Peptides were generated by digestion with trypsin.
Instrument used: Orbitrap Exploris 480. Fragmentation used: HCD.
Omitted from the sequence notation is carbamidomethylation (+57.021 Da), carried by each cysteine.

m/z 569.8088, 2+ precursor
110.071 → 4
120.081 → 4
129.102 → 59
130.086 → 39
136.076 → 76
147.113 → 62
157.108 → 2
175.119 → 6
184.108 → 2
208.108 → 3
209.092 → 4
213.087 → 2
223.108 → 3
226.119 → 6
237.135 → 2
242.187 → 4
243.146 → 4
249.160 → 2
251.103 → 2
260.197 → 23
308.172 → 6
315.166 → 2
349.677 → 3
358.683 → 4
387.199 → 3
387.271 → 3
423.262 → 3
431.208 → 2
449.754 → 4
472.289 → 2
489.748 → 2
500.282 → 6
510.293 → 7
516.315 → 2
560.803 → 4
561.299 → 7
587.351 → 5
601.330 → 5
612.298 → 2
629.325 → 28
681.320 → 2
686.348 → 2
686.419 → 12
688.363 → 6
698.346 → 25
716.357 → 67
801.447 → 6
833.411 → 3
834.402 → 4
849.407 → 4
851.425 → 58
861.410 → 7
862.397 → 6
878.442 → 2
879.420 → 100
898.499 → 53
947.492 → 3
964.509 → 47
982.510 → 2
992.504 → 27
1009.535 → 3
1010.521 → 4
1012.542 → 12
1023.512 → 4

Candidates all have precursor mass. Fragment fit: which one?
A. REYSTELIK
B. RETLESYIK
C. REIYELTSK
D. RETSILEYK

B (RETLESYIK). Matched b and y ions stand at 5 for A, 13 for B, 3 for C and 4 for D.

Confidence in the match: secure
Interpreted peaks: {"y1": 147.113, "y2": 260.197, "y3": 423.262, "y4": 510.293, "y8": 982.510, "b3": 387.199, "b4": 500.282, "b5": 629.325, "b5(2+)": 315.166, "b6": 716.357, "b6(2+)": 358.683, "b7": 879.420, "b8": 992.504, "y1-H2O": 129.102, "y1-NH3": 130.086, "y2-H2O": 242.187, "b5-NH3": 612.298, "b6-H2O": 698.346, "b6-H2O(2+)": 349.677, "b7-H2O": 861.410, "b7-NH3": 862.397, "b7-H2O(2+)": 431.208, "a4": 472.289, "a5": 601.330, "a6": 688.363, "a7": 851.425, "a8": 964.509, "precursor-H2O(2+)": 560.803, "precursor-NH3(2+)": 561.299, "internal SY-CO": 223.108, "internal SY": 251.103, "Y immonium": 136.076}